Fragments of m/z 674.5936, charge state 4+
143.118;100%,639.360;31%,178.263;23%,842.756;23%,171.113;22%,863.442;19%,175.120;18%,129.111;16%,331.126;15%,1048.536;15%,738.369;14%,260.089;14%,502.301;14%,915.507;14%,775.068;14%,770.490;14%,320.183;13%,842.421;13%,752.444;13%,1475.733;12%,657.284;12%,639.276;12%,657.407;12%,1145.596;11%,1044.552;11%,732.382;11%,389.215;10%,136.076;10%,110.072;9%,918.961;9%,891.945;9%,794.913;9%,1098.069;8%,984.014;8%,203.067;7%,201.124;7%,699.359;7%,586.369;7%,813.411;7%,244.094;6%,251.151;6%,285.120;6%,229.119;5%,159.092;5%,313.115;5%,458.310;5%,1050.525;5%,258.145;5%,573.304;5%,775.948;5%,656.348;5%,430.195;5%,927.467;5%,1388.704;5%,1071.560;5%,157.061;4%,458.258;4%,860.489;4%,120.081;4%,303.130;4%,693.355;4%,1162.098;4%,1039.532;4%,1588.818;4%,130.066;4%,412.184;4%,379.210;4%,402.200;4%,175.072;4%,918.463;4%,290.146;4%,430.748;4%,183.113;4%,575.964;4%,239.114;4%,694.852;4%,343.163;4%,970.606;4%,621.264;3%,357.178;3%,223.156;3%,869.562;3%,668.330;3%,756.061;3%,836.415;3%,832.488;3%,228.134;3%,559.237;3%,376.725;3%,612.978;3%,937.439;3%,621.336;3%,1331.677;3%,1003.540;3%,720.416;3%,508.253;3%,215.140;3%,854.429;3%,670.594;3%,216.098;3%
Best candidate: GISDGAVELQHISGWTEYLHIVDR 0.99
Theoretical neutral mass: 2694.3402 Da
Intensity explained: 72%
Bond coverage: 22 of 23
From protein: Methylthioadenosine nucleosidase/adenosylhomocysteine nucleosidase protein (pfs, Q2KDG6)
Species: Rhizobium etli
Neutral mass: 2694.345 Da
Order taken from the database: G1-I2
Marked peaks:
- 110.072: Imm-H
- 136.076: Imm-Y
- 143.118: a(2)
- 159.092: Imm-W
- 171.113: b(2)
- 175.072: internal SD-CO
- 175.120: y(1)
- 183.113: internal IS-H2O
- 201.124: internal IS
- 203.067: internal SD
- 223.156: internal HI-CO
- 228.134: internal GAV
- 229.119: internal VE
- 244.094: internal DGA
- 251.151: internal HI
- 258.145: b(3)
- 260.089: internal SDG
- 290.146: y(2)
- 320.183: y(5)^2
- 331.126: internal SDGA
- 343.163: internal DGAV
- 357.178: internal GAVE
- 376.725: y(6)^2
- 379.210: internal LQH
- 389.215: y(3)
- 402.200: a(5)
- 412.184: b(5)-H2O
- 430.195: b(5)
- 458.258: y(7)^2
- 502.301: y(4)
- 508.253: internal ELQH
- 573.304: y(9)^2
- 575.964: y(14)^3
- 639.360: y(5)
- 656.348: y(16)^3
- 694.852: y(11)^2
- 699.359: y(17)^3
- 732.382: y(18)^3
- 738.369: y(12)^2
- 752.444: y(6)
- 756.061: y(19)^3
- 775.068: y(20)^3
- 794.913: y(13)^2
- 813.411: y(21)^3
- 842.421: b(9)
- 854.429: y(14)-H2O^2
- 863.442: y(14)^2
- 915.507: y(7)
- 918.463: y(15)-H2O^2
- 918.961: y(15)-NH3^2
- 927.467: y(15)^2
- 984.014: y(16)^2
- 1039.532: y(17)-H2O^2
- 1044.552: y(8)
- 1048.536: y(17)^2
- 1098.069: y(18)^2
- 1145.596: y(9)
- 1162.098: y(20)^2
- 1331.677: y(10)
- 1388.704: y(11)
- 1475.733: y(12)
- 1588.818: y(13)

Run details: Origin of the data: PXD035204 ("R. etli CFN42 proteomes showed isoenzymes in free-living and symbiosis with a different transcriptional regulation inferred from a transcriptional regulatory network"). Material from Rhizobium etli CFN 42 was analysed. The digestion used trypsin. The spectra come from LTQ, and fragmentation was by HCD.